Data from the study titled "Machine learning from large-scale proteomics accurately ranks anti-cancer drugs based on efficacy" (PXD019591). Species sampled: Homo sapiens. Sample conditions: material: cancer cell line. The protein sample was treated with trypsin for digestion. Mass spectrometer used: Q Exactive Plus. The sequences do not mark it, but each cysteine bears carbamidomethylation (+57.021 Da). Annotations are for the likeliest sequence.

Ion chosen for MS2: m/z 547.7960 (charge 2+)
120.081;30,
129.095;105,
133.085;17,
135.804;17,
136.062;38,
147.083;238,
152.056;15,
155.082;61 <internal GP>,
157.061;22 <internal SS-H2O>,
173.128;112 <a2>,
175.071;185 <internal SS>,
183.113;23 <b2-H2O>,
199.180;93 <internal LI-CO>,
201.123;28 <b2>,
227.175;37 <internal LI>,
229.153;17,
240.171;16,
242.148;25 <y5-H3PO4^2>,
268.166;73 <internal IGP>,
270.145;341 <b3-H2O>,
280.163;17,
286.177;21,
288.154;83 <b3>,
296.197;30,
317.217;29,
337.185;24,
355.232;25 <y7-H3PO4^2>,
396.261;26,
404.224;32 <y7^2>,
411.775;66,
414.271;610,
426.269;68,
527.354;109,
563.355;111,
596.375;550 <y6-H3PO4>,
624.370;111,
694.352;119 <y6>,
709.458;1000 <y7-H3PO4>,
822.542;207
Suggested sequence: LSSLIIGPS(+79.97)K
Estimated confidence: 0.90
Theoretical neutral mass: 1093.5784 Da; Matched intensity: 59%; Cleavages seen: 3 of 9; Measured neutral mass: 1093.577 Da